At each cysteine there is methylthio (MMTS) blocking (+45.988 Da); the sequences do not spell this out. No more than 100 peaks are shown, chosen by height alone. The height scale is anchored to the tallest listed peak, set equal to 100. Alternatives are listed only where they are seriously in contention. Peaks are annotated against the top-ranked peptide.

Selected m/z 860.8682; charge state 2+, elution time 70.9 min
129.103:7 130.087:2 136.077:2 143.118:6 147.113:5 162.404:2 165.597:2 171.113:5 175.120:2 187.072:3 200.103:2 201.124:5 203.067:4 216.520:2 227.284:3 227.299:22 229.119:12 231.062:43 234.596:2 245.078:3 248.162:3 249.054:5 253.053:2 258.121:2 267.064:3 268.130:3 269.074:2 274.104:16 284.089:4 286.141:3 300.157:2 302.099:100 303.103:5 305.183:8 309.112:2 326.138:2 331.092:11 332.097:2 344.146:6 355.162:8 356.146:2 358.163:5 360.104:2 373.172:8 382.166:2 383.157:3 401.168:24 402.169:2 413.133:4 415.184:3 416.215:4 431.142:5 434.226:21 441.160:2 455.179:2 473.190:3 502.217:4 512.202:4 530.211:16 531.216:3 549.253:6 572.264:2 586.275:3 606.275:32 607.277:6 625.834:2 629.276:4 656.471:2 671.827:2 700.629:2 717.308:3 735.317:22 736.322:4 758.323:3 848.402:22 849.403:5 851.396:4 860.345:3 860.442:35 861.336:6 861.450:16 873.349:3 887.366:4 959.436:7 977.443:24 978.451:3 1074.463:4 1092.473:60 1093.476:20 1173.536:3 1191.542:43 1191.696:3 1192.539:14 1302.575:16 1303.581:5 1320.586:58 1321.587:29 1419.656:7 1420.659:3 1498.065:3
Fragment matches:
147.113  y1+
248.162  y2+
305.183  y3+
434.226  y4+
549.253  y5+
606.275  y6+
735.317  y7+
848.402  y8+
977.443  y9+
1092.473  y10+
1191.542  y11+
1320.586  y12+
1419.656  y13+
231.062  b2+
302.099  b3+
401.168  b4+
530.211  b5+
629.276  b6+
873.349  b8+
129.103  y1-H2O+
130.087  y1-NH3+
416.215  y4-H2O+
717.308  y7-H2O+
959.436  y9-H2O+
1074.463  y10-H2O+
1173.536  y11-H2O+
1302.575  y12-H2O+
284.089  b3-H2O+
383.157  b4-H2O+
512.202  b5-H2O+
203.067  a2+
274.104  a3+
373.172  a4+
502.217  a5+
143.118  int(AV-CO)
171.113  int(AV)
187.072  int(DA)
201.124  int(VE-CO)
229.119  int(VE)
245.078  int(DE)
286.141  int(DAV)
300.157  int(AVE)
326.138  int(EVD-H2O)
344.146  int(EVD)
358.163  int(DEL)
415.184  int(DAVE)
431.142  int(EGDE)
473.190  int(EVDE)
303.103  b3+ 13C
402.169  b4+ 13C
531.216  b5+ 13C
607.277  y6+ 13C
736.322  y7+ 13C
849.403  y8+ 13C
978.451  y9+ 13C
1093.476  y10+ 13C
1192.539  y11+ 13C
1303.581  y12-H2O+ 13C
1321.587  y12+ 13C
1420.659  y13+ 13C
Peptide call: DDAVEVDELEGDEGTK
Confidence: 90%
Formula: C69H109N17O34; Calculated monoisotopic mass: 1719.7323 Da; Precursor mass error: -6.1 ppm; Stretches of unproven order: none

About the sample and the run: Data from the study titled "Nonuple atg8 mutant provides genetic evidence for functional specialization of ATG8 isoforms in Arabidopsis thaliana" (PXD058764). The material is from Arabidopsis thaliana. Sample conditions: strain: Col-0; material: seedlings, 7-day-old; extract: streptavidin pull-down of biotinylated proteins, on-bead trypsin digest. The protease used was trypsin. Measured on Orbitrap Exploris 480 (HCD).